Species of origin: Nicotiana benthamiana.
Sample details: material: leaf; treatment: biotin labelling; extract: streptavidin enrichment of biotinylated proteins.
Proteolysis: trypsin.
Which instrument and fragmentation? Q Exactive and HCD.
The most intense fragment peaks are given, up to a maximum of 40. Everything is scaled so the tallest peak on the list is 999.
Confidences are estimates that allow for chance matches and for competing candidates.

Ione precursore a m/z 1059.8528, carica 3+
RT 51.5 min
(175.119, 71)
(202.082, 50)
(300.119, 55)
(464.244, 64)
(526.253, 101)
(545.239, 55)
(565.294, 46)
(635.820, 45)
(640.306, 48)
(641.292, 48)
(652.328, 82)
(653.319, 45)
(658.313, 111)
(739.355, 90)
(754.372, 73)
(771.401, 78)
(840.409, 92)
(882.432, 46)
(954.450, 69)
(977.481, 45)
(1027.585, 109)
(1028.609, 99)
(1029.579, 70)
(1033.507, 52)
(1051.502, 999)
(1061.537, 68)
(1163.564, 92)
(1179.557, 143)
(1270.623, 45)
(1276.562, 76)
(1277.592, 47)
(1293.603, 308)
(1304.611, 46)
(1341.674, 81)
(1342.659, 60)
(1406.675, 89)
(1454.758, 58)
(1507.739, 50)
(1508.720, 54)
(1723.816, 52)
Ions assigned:
175.119: y1+
464.244: y4+
565.294: y5+
652.328: y6+
739.355: y7+
840.409: y8+
954.450: y9+
1051.502: y10+
526.253: y10++
1179.557: y11+
1293.603: y12+
1406.675: y13+
1507.739: y14+
754.372: y14++
1723.816: y16+
202.082: b2+
545.239: b5+
658.313: b6+
771.401: b7+
1270.623: b11+
1341.674: b12+
1454.758: b13+
1033.507: y10-H2O+
1276.562: y12-NH3+
640.306: b6-H2O+
641.292: b6-NH3+
882.432: b8-NH3+
Potential peptides:
- NSNTQLLQELEALSETLNQPNTSSTSTTR 0.75
Measured neutral mass: 3176.537 Da